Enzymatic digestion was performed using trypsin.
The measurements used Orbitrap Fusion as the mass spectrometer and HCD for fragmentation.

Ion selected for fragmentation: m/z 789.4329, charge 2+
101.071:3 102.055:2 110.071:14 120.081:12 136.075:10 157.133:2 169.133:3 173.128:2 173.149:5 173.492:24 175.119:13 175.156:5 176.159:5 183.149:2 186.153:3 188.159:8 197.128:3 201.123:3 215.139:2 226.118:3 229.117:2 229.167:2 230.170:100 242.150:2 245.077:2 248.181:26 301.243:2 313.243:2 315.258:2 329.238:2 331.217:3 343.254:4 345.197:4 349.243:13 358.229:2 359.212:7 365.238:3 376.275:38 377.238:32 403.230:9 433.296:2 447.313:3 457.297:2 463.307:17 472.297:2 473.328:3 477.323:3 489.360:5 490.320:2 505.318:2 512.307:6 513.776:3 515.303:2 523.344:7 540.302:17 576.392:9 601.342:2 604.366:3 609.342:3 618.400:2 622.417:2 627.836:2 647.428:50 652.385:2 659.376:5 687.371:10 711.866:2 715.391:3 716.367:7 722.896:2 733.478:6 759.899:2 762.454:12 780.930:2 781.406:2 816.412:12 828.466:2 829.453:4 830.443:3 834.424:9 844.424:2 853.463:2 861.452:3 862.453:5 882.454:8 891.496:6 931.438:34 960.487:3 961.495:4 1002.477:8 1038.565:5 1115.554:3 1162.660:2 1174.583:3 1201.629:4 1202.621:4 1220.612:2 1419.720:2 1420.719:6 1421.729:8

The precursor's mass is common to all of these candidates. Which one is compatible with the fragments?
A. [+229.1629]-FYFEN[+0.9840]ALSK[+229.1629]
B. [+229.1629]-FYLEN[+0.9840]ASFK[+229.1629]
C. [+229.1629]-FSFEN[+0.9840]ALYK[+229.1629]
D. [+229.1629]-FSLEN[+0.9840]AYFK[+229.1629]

Answer: A
Matching b and y ions: 15 for A, 6 for B, 3 for C and 4 for D.

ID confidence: 0.99
Explained peaks: 102.055 imm(E); 120.081 imm(F); 136.075 imm(Y); 173.128 internal LS-CO; 201.123 internal LS; 230.170 cleaved tag; 245.077 internal EN[+0.9840]; 349.243 a1; 376.275 y1; 377.238 b1; 463.307 y2; 512.307 a2; 540.302 b2; 576.392 y3; 647.428 y4; 659.376 a3; 687.371 b3; 762.454 y5; 816.412 b4; 891.496 y6; 931.438 b5; 1002.477 b6; 1038.565 y7; 1115.554 b7; 1201.629 y8